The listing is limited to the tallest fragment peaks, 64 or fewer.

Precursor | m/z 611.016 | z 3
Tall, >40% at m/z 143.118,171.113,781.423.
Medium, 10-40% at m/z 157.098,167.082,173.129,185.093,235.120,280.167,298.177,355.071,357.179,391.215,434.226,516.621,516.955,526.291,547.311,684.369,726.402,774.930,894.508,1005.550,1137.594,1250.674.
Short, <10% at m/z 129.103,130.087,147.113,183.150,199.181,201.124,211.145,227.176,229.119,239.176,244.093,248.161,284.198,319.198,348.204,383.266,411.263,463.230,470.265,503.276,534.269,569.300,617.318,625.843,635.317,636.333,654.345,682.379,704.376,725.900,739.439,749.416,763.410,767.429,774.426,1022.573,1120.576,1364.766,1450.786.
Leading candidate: AVLPSILDQLPHIDATK
Certainty: 99%
Modifications: none | Backbone bonds with an ion: 15 of 16 | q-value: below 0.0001 | Species: Gibberella zeae | Observed mass: 1830.026 Da | Order not shown by the fragments: A1-V2
Fragment assignments: 129.10 -> y(1)-H2O+ | 130.09 -> y(1)-NH3+ | 143.12 -> a(2)+ | 147.11 -> y(1)+ | 157.10 -> internal-PS-CO | 167.08 -> internal-PS-H2O | 171.11 -> b(2)+ | 173.13 -> internal-SI-CO | 183.15 -> internal-LP-CO | 185.09 -> internal-PS | 199.18 -> internal-IL-CO | 201.12 -> internal-SI | 211.15 -> internal-LP | 227.18 -> internal-IL | 229.12 -> internal-LD | 235.12 -> internal-PH | 244.09 -> internal-DQ | 248.16 -> y(2)+ | 280.17 -> internal-LPS-H2O | 284.20 -> b(3)+ | 298.18 -> internal-LPS | 319.20 -> y(3)+ | 348.20 -> internal-LPH | 357.18 -> internal-LDQ | 391.22 -> y(7)++ | 411.26 -> internal-LPSI | 434.23 -> y(4)+ | 463.23 -> internal-PHID | 470.27 -> internal-ILDQ | 503.28 -> y(9)-NH3++ | 516.62 -> y(14)+++ | 516.96 -> y(14)+++ M+1 | 526.29 -> internal-PSILD | 534.27 -> internal-PHIDA | 547.31 -> y(5)+ | 569.30 -> y(10)++ | 625.84 -> y(11)++ | 635.32 -> internal-PHIDAT | 654.35 -> internal-PSILDQ | 682.38 -> y(12)++ | 684.37 -> y(6)+ | 725.90 -> y(13)++ | 763.41 -> y(7)-H2O+ | 774.43 -> y(14)++ | 774.93 -> y(14)++ M+1 | 781.42 -> y(7)+ | 894.51 -> y(8)+ | 1022.57 -> y(9)+ | 1120.58 -> y(10)-NH3+ | 1137.59 -> y(10)+ | 1250.67 -> y(11)+ | 1450.79 -> y(13)+

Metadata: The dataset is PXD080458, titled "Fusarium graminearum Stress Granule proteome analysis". The sample was obtained from Fusarium graminearum. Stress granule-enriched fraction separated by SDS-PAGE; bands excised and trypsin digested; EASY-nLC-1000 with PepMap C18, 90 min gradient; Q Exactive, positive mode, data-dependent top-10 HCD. The sample: extract: stress granule-enriched fraction. Cleaved with trypsin. The instrument in this experiment was Q Exactive.